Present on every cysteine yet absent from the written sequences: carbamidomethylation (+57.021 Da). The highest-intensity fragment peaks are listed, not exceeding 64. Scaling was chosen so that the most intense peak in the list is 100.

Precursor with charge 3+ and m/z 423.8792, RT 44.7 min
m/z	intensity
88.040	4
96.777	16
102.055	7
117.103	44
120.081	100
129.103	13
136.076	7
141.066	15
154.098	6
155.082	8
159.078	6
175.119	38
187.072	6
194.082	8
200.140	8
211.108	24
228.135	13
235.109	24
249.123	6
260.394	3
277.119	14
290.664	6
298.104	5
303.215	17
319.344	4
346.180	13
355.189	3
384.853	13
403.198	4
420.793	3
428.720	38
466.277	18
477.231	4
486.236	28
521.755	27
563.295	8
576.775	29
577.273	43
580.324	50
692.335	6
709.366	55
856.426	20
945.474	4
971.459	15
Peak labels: 88.040 is Imm-D | 102.055 is Imm-E | 120.081 is Imm-F | 136.076 is Imm-Y | 159.078 is int(AD-CO) | 175.119 is y1 | 187.072 is int(AD) | 200.140 is a2 | 211.108 is b2-NH3 | 228.135 is b2 | 249.123 is int(FE-CO) | 277.119 is int(FE) | 290.664 is y4++ | 303.215 is y2 | 346.180 is y5-H2O++ | 355.189 is y5++ | 428.720 is y6++ | 466.277 is y3 | 477.231 is y7-H2O++ | 486.236 is y7++ | 521.755 is y8++ | 563.295 is y4-NH3 | 576.775 is y9-H2O++ | 577.273 is y9-NH3++ | 580.324 is y4 | 692.335 is y5-NH3 | 709.366 is y5 | 856.426 is y6 | 971.459 is y7
Candidate peptides:
1. VQADFENYKR: 99%
PTMs: none
Formula: C56H84N16O18
Precursor error: +0.6 ppm
Share of listed intensity explained: 78%
Bond coverage: 8 of 9
Organism: Bacillus subtilis
Measured neutral mass: 1268.616 Da

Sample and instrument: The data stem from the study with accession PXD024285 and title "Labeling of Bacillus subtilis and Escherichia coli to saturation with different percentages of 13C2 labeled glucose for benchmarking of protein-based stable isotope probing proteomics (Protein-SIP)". Organisms in this study: Escherichia coli and Bacillus subtilis subsp. subtilis 6051-HGW. Enzyme used for proteolysis: trypsin. The fragmentation method was HCD, and the measurements were made on Q Exactive Plus.